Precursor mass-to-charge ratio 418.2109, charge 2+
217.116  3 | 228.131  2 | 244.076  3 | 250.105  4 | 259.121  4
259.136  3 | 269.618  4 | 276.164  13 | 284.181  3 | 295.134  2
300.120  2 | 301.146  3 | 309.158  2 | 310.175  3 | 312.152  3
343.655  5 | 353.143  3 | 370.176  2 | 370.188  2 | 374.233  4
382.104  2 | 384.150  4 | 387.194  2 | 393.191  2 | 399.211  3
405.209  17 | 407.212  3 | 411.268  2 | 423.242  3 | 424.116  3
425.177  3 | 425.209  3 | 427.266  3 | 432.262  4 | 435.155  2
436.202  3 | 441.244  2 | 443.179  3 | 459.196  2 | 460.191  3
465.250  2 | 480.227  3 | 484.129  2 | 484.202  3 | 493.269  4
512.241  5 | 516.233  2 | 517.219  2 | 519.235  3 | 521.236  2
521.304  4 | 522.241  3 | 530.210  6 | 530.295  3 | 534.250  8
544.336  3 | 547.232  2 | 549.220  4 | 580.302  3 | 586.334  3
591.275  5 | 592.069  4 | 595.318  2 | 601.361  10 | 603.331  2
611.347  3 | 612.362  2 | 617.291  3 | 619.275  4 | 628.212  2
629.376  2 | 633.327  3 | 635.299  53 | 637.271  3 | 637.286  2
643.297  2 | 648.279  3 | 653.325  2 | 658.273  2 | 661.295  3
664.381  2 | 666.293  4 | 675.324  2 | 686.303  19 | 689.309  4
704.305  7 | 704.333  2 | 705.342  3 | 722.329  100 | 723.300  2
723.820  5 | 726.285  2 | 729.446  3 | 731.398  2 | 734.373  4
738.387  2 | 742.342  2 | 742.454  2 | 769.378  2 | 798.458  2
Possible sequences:
1. ISTEETR [high, 99%]
Mods: none
Elemental formula: C33H58N10O15
Calculated monoisotopic mass: 834.4083 Da
Intensity explained: 43%
Species: Caulobacter vibrioides
Precursor neutral mass: 834.407 Da
Specificity: one end was not made by the enzyme
Peak identities: y2 = 276.164 | y3 = 405.209 | y4 = 534.250 | y5 = 635.299 | y6 = 722.329 | b6 = 661.295 | y2-17 = 259.136 | y3-18 = 387.194 | y4-18 = 516.233 | y4-17 = 517.219 | y4-17^2 = 259.121 | y5-18 = 617.291 | b6-18 = 643.297

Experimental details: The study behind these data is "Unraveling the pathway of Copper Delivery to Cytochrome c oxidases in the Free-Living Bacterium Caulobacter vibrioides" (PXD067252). Species: Caulobacter vibrioides NA1000. Sample details: strain: NA1000; material: whole cells. Digestion of the proteins employed trypsin. These spectra were measured on timsTOF Pro.